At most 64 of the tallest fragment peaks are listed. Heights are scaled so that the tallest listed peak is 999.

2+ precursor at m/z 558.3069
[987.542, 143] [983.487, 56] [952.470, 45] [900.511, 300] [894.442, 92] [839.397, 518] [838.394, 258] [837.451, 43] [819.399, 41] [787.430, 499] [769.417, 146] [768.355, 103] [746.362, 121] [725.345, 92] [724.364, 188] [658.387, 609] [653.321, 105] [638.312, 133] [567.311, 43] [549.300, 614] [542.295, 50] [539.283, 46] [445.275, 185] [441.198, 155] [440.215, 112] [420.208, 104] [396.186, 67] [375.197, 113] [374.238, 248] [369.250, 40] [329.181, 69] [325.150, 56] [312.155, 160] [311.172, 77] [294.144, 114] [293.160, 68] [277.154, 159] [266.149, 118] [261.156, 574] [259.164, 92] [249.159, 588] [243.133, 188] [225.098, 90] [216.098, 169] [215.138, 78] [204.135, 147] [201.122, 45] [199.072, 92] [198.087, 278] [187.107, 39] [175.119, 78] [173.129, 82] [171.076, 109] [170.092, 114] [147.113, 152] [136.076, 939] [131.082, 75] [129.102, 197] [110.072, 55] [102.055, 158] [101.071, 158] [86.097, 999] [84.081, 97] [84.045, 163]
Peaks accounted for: 147.113: y1+ +K, 204.135: y2+ +G, 261.156: y3+ +G, 374.238: y4+ +L, 445.275: y5+ +A, 658.387: y7+ +VN, 787.430: y8+ +E, 900.511: y9+ +L, 987.542: y10+ +S, 216.098: b2+ +QS, 329.181: b3+ +L, 129.102: y1-H2O+, 187.107: y2-NH3+, 542.295: y6-NH3+, 769.417: y8-H2O+, 198.087: b2-H2O+, 199.072: b2-NH3+, 311.172: b3-H2O+, 312.155: b3-NH3+, 440.215: b4-H2O+, 441.198: b4-NH3+, 539.283: b5-H2O+, 653.321: b6-H2O+, 724.364: b7-H2O+, 725.345: b7-NH3+, 837.451: b8-H2O+, 952.470: b10-NH3+, 101.071: a1+, 549.300: parent-H2O++, 173.129: internal SL-CO, 201.122: internal SL, 215.138: internal LE-CO, 243.133: internal LE, 84.045: Imm-E-H2O, 84.081: Imm-K-NH3, 86.097: Imm-L/I, 102.055: Imm-E
Best match: QSLEVNALGGK
Chance of being right: 99%
Other possibilities: n/a
Calculated monoisotopic mass: 1114.5982 Da
Mass error: +0.9 ppm
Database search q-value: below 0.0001
Probable second peptide in the scan: YLAEFASGEK/2 at m/z 557.77, with 277.154: b2+, 420.208: y4+, 638.312: y6+, 838.394: y8+, 839.397: b8+

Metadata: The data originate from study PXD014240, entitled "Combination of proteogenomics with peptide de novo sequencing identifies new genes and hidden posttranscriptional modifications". Species sampled: Sordaria macrospora. Conditions of this sample: strain: R19027 (wild type); genotype: wild type; genome: PRJNA391581; material: mycelium; time: 7 days; medium: BMM liquid medium; method: trypsin digestion, pH 8. Enzymatic digestion was performed using trypsin.